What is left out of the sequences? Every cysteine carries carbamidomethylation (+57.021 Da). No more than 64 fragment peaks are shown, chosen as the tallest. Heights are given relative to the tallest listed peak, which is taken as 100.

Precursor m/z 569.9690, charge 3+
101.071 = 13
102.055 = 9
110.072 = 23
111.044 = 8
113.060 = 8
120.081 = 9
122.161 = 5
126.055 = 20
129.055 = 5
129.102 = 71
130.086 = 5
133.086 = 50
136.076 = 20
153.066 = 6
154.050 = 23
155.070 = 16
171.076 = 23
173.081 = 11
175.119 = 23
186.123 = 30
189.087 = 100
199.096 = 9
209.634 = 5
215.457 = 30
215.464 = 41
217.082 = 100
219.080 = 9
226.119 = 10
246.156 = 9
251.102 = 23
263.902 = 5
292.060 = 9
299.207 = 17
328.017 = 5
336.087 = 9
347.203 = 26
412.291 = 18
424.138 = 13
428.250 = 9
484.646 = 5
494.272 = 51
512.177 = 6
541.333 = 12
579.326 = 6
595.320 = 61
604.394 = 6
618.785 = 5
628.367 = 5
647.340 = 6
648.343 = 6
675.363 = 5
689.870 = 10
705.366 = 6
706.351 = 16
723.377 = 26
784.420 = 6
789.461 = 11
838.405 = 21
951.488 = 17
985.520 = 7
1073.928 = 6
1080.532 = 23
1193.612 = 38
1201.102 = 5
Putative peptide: SEIGKLELDQTFTAR [0.99]
Modifications: none | Calculated mass: 1706.8839 Da | Mass error: +0.7 ppm | Matched intensity: 54% | Backbone bonds with an ion: 12 of 14 | Species: Synechocystis sp. | Neutral mass: 1706.885 Da | Order taken from the database: S1-E2, G4-K5
Peak assignments: 175.119 -> y1; 246.156 -> y2; 347.203 -> y3; 494.272 -> y4; 595.320 -> y5; 723.377 -> y6; 838.405 -> y7; 951.488 -> y8; 1080.532 -> y9; 1193.612 -> y10; 689.870 -> y12^2+; 217.082 -> b2; 628.367 -> b6; 985.520 -> b9; 705.366 -> y6-H2O; 706.351 -> y6-NH3; 189.087 -> a2; 186.123 -> int GK; 299.207 -> int IGK; 412.291 -> int IGKL; 428.250 -> int EIGK; 101.071 -> Q immonium; 102.055 -> E immonium; 120.081 -> F immonium

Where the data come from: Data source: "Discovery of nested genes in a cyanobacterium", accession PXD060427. The material is from Synechocystis sp. PCC 6803. Sample details: strain: PCC 6803; material: cells; genotype: wild type with plasmid pVZ322S expressing Chr1_116115-3xFLAG; treatment: bait: Chr1_116115-3xFLAG; time: 24 h after rhamnose induction; medium: CD medium (high-density cultivation); extract: anti-FLAG co-immunoprecipitation eluate. Digestion enzyme: trypsin. These spectra were measured on Q Exactive HF. The software merged each recognised isotope cluster into one peak at charge 1.